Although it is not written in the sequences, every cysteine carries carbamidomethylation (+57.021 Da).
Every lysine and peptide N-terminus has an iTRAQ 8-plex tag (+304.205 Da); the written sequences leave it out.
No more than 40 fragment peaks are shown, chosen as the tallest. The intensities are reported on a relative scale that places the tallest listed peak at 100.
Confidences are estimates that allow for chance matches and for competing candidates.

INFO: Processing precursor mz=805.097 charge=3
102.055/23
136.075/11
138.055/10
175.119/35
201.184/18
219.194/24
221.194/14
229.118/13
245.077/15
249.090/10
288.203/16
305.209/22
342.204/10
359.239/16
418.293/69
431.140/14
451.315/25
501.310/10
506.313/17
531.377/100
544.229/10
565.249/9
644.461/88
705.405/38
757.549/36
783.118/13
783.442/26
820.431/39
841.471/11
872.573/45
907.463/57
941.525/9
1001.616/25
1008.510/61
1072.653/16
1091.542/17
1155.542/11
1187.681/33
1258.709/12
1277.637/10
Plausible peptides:
1. LIILDEADAM[Oxidation]TSDAQFALR, 99%
Theoretical neutral mass: 2412.2513 Da | Explained intensity: 79% | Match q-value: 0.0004 | Measured neutral mass: 2412.269 Da | Order taken from the database: A14-Q15
Peak labels: 531.377 (b2), 644.461 (b3), 418.293 (b1), 1008.510 (y9), 907.463 (y8), 872.573 (b5), 820.431 (y7), 705.405 (y6), 757.549 (b4), 175.119 (y1), 1187.681 (b8), 1001.616 (b6), 102.055 (imm E), 506.313 (y4), 1091.542 (y10-CH4SO), 1072.653 (b7), 359.239 (y3), 288.203 (y2), 245.077 (DE internal), 431.140 (DEAD internal), 229.118 (LD internal), 1258.709 (b9), 1155.542 (y10), 249.090 (M[Oxidation]T internal), 342.204 (ILD internal)

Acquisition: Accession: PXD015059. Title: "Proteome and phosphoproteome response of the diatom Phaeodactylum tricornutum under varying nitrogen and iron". The sample was prepared from Phaeodactylum tricornutum. Sample details: material: cells. enzyme=trypsin. Recorded on LTQ Orbitrap Velos.